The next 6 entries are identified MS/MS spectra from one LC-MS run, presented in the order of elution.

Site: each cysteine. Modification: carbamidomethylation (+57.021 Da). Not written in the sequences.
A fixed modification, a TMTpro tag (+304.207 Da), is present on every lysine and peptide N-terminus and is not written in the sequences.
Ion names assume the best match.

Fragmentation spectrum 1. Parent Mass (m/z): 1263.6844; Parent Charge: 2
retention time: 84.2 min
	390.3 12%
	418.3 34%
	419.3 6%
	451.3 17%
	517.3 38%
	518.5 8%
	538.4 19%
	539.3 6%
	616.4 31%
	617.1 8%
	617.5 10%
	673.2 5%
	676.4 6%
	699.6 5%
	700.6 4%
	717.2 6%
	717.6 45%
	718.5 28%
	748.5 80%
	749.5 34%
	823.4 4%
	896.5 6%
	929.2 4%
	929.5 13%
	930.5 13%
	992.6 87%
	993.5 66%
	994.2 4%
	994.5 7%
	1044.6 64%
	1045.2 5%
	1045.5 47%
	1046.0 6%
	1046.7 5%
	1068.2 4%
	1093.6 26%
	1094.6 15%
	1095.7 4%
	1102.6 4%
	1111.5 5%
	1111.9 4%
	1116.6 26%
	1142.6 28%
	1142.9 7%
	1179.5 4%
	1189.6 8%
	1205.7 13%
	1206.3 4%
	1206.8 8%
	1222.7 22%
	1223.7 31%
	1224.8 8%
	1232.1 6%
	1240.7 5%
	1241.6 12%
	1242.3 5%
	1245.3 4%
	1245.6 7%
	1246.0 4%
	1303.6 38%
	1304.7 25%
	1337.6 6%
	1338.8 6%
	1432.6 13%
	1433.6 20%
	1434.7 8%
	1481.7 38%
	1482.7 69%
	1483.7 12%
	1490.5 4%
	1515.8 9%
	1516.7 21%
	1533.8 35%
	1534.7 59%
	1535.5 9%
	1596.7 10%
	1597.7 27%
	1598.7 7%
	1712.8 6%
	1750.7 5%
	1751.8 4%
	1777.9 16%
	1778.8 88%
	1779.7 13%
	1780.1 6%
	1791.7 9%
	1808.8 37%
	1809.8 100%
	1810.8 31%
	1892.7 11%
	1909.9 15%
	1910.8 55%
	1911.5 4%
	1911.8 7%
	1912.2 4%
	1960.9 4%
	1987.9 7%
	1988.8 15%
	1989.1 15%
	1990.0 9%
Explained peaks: 390.3 (a1+) | 418.3 (b1+) | 419.3 (b1+ M+1) | 451.3 (y1+) | 517.3 (b2+) | 518.5 (b2+ M+1) | 538.4 (y2+) | 539.3 (y2+ M+1) | 616.4 (b3+) | 699.6 (b4-H2O+) | 717.6 (b4+) | 748.5 (y4+) | 749.5 (y4+ M+1) | 929.5 (b6+) | 992.6 (y6+) | 993.5 (y6+ M+1) | 1044.6 (b7+) | 1093.6 (y7+) | 1094.6 (y7+ M+1) | 1205.7 (y8-NH3+) | 1222.7 (y8+) | 1303.6 (b10+) | 1304.7 (b10+ M+1) | 1337.6 (y9+) | 1338.8 (y9+ M+1) | 1432.6 (b11+) | 1481.7 (y11+) | 1515.8 (b12-H2O+) | 1533.8 (b12+) | 1596.7 (y12+) | 1777.9 (b14+) | 1791.7 (y14-NH3+) | 1808.8 (y14+) | 1909.9 (y15+) | 1987.9 (b16+)
ID: IVVTPDDGSDETPFPISK picked at isotope +1 - 99%
Modified residues: only the fixed ones | Intensity explained: 48% | Backbone bonds with an ion: 13 of 17 | Source protein: DNA-directed RNA polymerase subunit beta' (rpoC, A0A291QEE4) | Species: Streptomyces formicae | Neutral mass: 2525.354 Da (M+1 peak) | Stretches of unproven order: P5-D6, G8-S9, P13-F14, P15-I16

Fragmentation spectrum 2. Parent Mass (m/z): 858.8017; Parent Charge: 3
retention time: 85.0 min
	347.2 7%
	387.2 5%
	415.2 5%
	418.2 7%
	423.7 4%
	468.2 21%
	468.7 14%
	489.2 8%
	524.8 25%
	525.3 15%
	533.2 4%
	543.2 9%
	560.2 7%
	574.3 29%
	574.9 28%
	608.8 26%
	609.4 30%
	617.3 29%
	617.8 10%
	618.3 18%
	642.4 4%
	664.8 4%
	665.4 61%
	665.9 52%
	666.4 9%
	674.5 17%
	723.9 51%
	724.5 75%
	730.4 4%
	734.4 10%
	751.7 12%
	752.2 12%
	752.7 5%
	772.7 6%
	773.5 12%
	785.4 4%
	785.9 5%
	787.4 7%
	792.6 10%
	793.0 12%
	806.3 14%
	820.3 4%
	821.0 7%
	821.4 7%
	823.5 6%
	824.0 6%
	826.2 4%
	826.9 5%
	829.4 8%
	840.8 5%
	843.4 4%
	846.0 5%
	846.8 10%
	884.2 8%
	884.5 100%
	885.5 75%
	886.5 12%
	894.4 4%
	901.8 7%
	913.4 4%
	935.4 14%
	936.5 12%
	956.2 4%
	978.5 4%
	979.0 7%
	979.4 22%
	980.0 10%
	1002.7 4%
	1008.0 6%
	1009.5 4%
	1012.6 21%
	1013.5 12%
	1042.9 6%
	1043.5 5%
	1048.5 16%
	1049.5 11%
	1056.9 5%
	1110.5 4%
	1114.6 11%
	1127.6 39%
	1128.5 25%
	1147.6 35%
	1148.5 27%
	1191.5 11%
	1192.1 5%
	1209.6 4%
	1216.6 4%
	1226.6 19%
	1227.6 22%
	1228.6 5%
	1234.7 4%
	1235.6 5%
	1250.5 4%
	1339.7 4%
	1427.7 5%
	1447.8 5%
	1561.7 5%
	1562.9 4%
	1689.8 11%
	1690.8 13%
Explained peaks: 347.2 (y3+) | 418.2 (y4+) | 468.2 (b8++) | 489.2 (y5+) | 524.8 (b9++) | 543.2 (y6-NH3+) | 574.3 (b10++) | 617.3 (y7+) | 617.8 (b11++) | 665.4 (b12-H2O++) | 674.5 (b12++) | 723.9 (b13++) | 730.4 (y8+) | 787.4 (y9+) | 884.5 (y10+) | 935.4 (b8+) | 979.4 (b18++) | 1012.6 (y11+) | 1013.5 (y11+ M+1) | 1048.5 (b9+) | 1049.5 (b9+ M+1) | 1110.5 (y12-NH3+) | 1114.6 (b22++) | 1127.6 (y12+) | 1128.5 (y12+ M+1) | 1147.6 (b10+) | 1148.5 (b10+ M+1) | 1209.6 (y13-NH3+) | 1216.6 (b11-H2O+) | 1226.6 (y13+) | 1234.7 (b11+) | 1339.7 (y14+) | 1561.7 (b14+) | 1562.9 (b14+ M+1) | 1689.8 (b15+) | 1690.8 (b15+ M+1)
ID: DTGGGTAALVSLVDQPGIGAAATAR picked at isotope +1 - 90%; or DTGGGTAALVSLVDQ[Deamidated]PGIGAAATAR - 5%
Modified residues: only the fixed ones | Intensity explained: 49% | Backbone bonds with an ion: 14 of 24 | Source protein: CTP:molybdopterin cytidylyltransferase (KY5_6604c, A0A291QJ78) | Species: Streptomyces formicae | Neutral mass: 2573.383 Da (M+1 peak) | Stretches of unproven order: D1-A8, G19-A20, T23-R25

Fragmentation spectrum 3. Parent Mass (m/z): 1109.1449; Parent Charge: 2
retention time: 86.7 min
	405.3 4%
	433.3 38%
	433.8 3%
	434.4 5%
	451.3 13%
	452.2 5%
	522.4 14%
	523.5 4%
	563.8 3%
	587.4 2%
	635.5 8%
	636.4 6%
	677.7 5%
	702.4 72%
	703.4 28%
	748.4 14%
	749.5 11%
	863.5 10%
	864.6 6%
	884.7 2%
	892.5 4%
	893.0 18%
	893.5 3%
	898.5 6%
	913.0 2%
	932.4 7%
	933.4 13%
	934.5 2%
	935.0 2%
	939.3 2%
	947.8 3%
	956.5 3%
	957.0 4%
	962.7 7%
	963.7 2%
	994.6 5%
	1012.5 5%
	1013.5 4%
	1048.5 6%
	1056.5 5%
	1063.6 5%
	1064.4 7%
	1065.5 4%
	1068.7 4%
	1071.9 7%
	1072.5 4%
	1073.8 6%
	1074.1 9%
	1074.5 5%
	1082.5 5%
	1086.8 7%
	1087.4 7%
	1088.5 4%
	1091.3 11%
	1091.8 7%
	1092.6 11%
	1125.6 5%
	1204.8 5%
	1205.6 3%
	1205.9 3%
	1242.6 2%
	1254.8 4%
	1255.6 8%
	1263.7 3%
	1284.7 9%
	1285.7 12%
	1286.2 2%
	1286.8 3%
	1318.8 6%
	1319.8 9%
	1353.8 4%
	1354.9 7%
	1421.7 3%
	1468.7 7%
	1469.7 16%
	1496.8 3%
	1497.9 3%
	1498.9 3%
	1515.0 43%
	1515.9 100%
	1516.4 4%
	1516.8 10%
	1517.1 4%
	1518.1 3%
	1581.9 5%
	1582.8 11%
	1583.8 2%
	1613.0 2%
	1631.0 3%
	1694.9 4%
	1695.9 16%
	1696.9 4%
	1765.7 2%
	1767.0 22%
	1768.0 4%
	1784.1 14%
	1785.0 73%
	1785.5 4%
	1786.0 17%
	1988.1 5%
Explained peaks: 405.3 (a1+) | 433.3 (b1+) | 451.3 (y1+) | 452.2 (y1+ M+1) | 522.4 (y2+) | 523.5 (y2+ M+1) | 587.4 (b3+) | 635.5 (y3+) | 702.4 (b4+) | 703.4 (b4+ M+1) | 748.4 (y4+) | 863.5 (y5+) | 864.6 (y5+ M+1) | 898.5 (b6+) | 962.7 (y6+) | 963.7 (y6+ M+1) | 994.6 (b7-H2O+) | 1012.5 (b7+) | 1073.8 (y7-H2O+) | 1091.8 (y7+) | 1125.6 (b8+) | 1204.8 (y8+) | 1254.8 (b9+) | 1318.8 (y9+) | 1353.8 (b10+) | 1468.7 (b11+) | 1497.9 (y11-NH3+) | 1515.0 (y11+) | 1581.9 (b12+) | 1613.0 (y12-NH3+) | 1694.9 (b13+) | 1767.0 (y14-NH3+) | 1768.0 (y14-NH3+ M+1) | 1784.1 (y14+)
ID: QPGDPVNLEVDIIAK picked at isotope +1 - 95%
Modified residues: only the fixed ones | Intensity explained: 41% | Backbone bonds with an ion: 12 of 14 | Source protein: Riboflavin synthase (KY5_1193c, A0A291Q3A3) | Species: Streptomyces formicae | Neutral mass: 2216.275 Da (M+1 peak) | Stretches of unproven order: P2-G3, P5-V6

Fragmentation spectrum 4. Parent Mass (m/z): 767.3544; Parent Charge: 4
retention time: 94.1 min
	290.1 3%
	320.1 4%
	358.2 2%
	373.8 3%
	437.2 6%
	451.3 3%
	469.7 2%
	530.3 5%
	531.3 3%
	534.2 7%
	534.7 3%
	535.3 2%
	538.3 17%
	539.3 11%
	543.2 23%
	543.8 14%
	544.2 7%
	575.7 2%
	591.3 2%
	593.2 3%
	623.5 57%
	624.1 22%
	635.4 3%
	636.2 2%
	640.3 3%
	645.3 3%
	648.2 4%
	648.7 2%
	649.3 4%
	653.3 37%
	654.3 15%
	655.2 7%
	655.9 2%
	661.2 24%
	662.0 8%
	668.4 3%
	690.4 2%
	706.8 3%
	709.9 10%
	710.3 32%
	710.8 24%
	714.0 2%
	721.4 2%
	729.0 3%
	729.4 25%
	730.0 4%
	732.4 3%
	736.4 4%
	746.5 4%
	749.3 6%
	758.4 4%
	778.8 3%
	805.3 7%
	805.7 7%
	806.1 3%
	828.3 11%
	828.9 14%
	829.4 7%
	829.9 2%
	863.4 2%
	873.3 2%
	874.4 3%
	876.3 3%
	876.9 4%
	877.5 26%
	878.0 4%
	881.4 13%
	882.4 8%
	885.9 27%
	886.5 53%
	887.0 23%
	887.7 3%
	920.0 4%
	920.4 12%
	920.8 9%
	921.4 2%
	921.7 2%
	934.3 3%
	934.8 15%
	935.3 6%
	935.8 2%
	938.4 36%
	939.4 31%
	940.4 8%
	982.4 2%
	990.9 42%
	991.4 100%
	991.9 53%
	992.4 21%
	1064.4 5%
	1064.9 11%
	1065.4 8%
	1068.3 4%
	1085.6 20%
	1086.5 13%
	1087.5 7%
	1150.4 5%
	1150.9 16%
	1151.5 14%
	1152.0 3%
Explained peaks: 290.1 (y2+) | 437.2 (y3+) | 538.3 (y4+) | 543.2 (y9++) | 653.3 (y5+) | 654.3 (y5+ M+1) | 749.3 (y6-NH3+) | 828.3 (b12++) | 881.4 (y7+) | 882.4 (y7+ M+1) | 885.9 (b13++) | 920.4 (y8-H2O+) | 934.8 (b14++) | 938.4 (y8+) | 991.4 (b15++) | 1064.9 (b16++) | 1085.6 (y9+) | 1086.5 (y9+ M+1) | 1150.9 (b18++)
ID: DFGYDVSDHTDVDPLFGDLDTFDR picked at isotope +1 - 99%
Modified residues: only the fixed ones | Intensity explained: 35% | Backbone bonds with an ion: 11 of 23 | Source protein: Alpha-glucosidase/glycosyl hydrolase (KY5_0699, A0A291Q2K4) | Species: Streptomyces formicae | Neutral mass: 3065.388 Da (M+1 peak) | Stretches of unproven order: D1-V12, D23-R24

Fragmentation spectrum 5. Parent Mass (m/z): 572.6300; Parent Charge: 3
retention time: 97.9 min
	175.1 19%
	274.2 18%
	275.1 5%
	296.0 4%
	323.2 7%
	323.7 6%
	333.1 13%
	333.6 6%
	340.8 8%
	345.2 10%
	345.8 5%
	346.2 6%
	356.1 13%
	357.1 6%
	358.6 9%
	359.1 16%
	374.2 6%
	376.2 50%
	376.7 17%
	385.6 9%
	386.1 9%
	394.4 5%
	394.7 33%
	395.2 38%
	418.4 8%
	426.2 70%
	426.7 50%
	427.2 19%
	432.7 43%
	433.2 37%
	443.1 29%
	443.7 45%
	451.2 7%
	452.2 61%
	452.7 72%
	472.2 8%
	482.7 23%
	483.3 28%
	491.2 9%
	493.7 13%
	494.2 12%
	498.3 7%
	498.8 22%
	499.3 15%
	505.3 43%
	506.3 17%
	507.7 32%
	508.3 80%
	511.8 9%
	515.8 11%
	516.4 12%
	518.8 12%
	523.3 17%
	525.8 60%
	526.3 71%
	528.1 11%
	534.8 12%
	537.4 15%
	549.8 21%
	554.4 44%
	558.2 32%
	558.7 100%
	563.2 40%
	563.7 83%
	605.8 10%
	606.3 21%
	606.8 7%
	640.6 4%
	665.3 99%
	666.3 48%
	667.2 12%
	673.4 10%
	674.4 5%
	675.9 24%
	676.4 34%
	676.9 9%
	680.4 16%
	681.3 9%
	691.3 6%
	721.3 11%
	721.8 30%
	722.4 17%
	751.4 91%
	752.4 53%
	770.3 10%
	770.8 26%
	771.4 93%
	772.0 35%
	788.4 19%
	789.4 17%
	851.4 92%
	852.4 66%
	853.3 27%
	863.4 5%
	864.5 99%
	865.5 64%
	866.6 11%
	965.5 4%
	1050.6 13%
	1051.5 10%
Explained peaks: 175.1 (y1+) | 274.2 (y2+) | 333.1 (y5++) | 345.2 (y3+) | 426.2 (y6++) | 432.7 (b5++) | 482.7 (y7++) | 505.3 (y4+) | 506.3 (y4+ M+1) | 523.3 (a2+) | 525.8 (b6++) | 605.8 (b7++) | 665.3 (y5+) | 666.3 (y5+ M+1) | 680.4 (b3+) | 681.3 (b3+ M+1) | 721.8 (b9++) | 751.4 (b4+) | 752.4 (b4+ M+1) | 770.8 (b10++) | 851.4 (y6+) | 864.5 (b5+) | 865.5 (b5+ M+1) | 1050.6 (b6+) | 1051.5 (b6+ M+1)
ID: VFEALWCCAVR picked at isotope +1 - 99%
Modified residues: only the fixed ones | Intensity explained: 36% | Backbone bonds with an ion: 8 of 10 | Source protein: Phenylpropionate dioxygenase-related ring-hydroxylating dioxygenase, large terminal subunit (KY5_1142, A0A291Q322) | Species: Streptomyces formicae | Neutral mass: 1714.868 Da (M+1 peak) | Stretches of unproven order: V1-E3

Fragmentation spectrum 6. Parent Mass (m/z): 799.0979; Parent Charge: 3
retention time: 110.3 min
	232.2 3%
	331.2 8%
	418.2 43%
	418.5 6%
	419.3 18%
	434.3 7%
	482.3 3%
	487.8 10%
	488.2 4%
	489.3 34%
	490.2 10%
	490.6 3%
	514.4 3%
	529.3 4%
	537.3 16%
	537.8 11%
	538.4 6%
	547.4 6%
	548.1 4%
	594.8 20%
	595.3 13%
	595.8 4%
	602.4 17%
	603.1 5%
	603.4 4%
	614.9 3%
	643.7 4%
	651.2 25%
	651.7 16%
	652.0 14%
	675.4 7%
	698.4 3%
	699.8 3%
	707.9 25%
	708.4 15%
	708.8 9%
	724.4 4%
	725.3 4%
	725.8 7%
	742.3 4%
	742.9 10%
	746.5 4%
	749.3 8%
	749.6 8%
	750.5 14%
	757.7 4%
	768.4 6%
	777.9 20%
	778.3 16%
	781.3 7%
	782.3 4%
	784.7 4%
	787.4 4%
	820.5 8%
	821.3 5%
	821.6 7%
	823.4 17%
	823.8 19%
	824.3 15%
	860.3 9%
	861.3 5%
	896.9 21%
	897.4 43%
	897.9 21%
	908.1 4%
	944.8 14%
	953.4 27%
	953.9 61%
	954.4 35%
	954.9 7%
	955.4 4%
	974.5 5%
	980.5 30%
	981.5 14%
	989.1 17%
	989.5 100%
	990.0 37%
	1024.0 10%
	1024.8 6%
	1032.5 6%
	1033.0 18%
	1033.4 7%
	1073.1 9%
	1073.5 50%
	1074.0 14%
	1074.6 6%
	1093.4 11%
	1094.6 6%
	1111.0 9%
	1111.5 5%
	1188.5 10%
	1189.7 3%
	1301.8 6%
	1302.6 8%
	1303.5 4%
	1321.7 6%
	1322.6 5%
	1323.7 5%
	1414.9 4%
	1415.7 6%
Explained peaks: 232.2 (y2+) | 331.2 (y3+) | 418.2 (y4+) | 434.3 (b1+) | 487.8 (b7++) | 489.3 (y5+) | 490.2 (y5+ M+1) | 529.3 (b2-H2O+) | 537.3 (b8++) | 594.8 (y11-H2O++ or b9++) | 602.4 (y6+) | 651.2 (b10++) | 675.4 (b3+) | 707.9 (b11++) | 749.3 (y7+) | 820.5 (y8+) | 860.3 (y17++ or b5+) | 897.4 (b14++) | 953.9 (b15++) | 974.5 (b7+) | 980.5 (y9+) | 981.5 (y9+ M+1) | 989.5 (b16++) | 1033.0 (b17++) | 1073.1 (b18-H2O++) | 1073.5 (b8+) | 1093.4 (y10+) | 1094.6 (y10+ M+1) | 1111.0 (b19++) | 1188.5 (b9+) | 1189.7 (b9+ M+1) | 1301.8 (b10+) | 1321.7 (y12+) | 1322.6 (y12+ M+1) | 1414.9 (b11+)
ID: ELQGQGGVDLLCAFLASVGR picked at isotope +1 - 99%
Modified residues: only the fixed ones | Intensity explained: 51% | Backbone bonds with an ion: 15 of 19 | Source protein: Uncharacterized protein (KY5_7965c, A0A291QNB6) | Species: Streptomyces formicae | Neutral mass: 2394.272 Da (M+1 peak) | Stretches of unproven order: L2-Q3, G4-G7

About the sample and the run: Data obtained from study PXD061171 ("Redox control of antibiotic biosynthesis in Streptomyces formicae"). The biological material was derived from Streptomyces formicae. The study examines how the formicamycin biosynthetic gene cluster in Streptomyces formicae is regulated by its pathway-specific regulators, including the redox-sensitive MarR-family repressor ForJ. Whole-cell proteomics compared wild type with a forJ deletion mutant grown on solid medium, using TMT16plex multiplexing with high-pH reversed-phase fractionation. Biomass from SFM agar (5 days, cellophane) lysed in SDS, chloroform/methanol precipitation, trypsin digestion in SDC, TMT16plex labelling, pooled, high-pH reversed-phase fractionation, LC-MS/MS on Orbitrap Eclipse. Recorded for this sample: material: whole-cell biomass; medium: SFM agar; time: 5 days growth. Cleaved with trypsin. Instrument used: Orbitrap Eclipse. Fragmentation used: CID. Fragment m/z values are accurate only to about 0.5.